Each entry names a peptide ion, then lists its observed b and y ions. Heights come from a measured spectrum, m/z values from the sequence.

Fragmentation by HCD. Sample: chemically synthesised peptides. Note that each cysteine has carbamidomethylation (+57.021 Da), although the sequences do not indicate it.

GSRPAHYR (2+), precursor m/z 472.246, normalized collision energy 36
145.061 96 b2
175.119 798 y1
301.162 244 b3
303.659 101 b6 2+
322.169 221 y5 2+
338.182 107 y2
400.220 40 y6 2+
469.252 54 b5
475.241 118 y3
546.278 129 y4
606.311 351 b6
643.331 999 y5
769.374 56 b7

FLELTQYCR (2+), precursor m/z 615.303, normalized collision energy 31
175.119 55 y1
261.160 461 b2
313.639 7 y4 2+
335.150 72 y2
364.163 15 y5 2+
390.202 234 b3
420.705 8 y6 2+
485.227 2 y7 2+
498.213 177 y3
503.286 23 b4
541.769 7 y8 2+
604.334 8 b5
626.271 233 y4
727.319 645 y5
840.403 544 y6
969.446 999 y7
1082.530 84 y8

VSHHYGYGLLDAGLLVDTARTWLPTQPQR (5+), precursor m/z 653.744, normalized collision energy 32
175.119 114 y1
187.108 22 b2
200.619 31 y3 2+
303.178 21 y2
324.167 25 b3
363.698 320 y6 2+
400.230 347 y3
420.240 20 y7 2+
422.690 17 b7 2+
451.201 100 b8 2+
461.226 44 b4
495.249 9 b14 3+
507.743 207 b9 2+
528.289 116 y4
564.285 134 b10 2+
604.309 15 b17 3+
621.799 477 b11 2+
624.289 50 b5
629.337 126 y5
641.854 18 y10 2+
657.317 241 b12 2+
677.373 63 y11 2+
681.310 24 b6
685.828 999 b13 2+
726.389 530 y6
727.897 243 y12 2+
742.370 351 b14 2+
785.410 653 y13 2+
798.912 107 b15 2+
834.944 523 y14 2+
839.473 31 y7
848.446 17 b16 2+
891.487 200 y15 2+
901.395 74 b8
948.029 18 y16 2+
976.539 24 y17 2+
1014.479 91 b9
1120.577 32 b21 2+
1127.563 30 b10
1242.590 21 b11
1370.649 50 b13